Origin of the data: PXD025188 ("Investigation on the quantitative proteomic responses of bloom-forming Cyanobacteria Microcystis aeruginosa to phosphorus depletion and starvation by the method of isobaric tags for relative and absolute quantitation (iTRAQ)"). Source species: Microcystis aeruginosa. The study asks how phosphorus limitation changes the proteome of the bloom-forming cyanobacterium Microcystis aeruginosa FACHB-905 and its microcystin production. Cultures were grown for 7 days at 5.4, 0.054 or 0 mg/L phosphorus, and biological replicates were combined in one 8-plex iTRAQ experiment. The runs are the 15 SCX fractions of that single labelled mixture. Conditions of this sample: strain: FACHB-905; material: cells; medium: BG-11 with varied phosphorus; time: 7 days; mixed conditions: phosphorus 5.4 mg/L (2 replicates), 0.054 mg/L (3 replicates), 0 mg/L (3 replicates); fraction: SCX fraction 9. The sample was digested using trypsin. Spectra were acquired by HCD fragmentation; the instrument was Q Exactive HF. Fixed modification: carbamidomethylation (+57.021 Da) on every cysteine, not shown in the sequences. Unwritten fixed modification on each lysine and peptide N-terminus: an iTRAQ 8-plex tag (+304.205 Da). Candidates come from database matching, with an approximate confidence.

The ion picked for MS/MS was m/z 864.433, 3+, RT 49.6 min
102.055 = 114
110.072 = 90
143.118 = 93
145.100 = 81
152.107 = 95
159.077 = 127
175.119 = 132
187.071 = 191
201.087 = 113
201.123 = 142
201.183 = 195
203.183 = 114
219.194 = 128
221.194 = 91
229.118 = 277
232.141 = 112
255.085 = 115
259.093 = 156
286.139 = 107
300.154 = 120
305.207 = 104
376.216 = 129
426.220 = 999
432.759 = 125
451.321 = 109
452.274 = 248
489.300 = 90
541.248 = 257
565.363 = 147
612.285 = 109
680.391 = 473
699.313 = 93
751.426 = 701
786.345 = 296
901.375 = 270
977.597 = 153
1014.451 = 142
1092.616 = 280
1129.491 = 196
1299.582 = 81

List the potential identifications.
FLN[+0.9840]ALIDAEGIDLDSSAN[+0.9840]GHGR
ID confidence: 0.99

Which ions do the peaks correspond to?
102.055 = Imm-E; 110.072 = Imm-H; 159.077 = internal SA; 175.119 = y1; 187.071 = internal N[+0.9840]A; 201.087 = internal AE; 201.123 = internal LN[+0.9840]-CO; 229.118 = internal LN[+0.9840]; 232.141 = y2; 286.139 = internal GID; 300.154 = internal LN[+0.9840]A; 426.220 = y4; 452.274 = b1; 541.248 = y5; 565.363 = b2; 612.285 = y6; 680.391 = b3; 699.313 = y7; 751.426 = b4; 786.345 = y8; 901.375 = y9; 977.597 = b6; 1014.451 = y10; 1092.616 = b7; 1129.491 = y11; 1299.582 = y13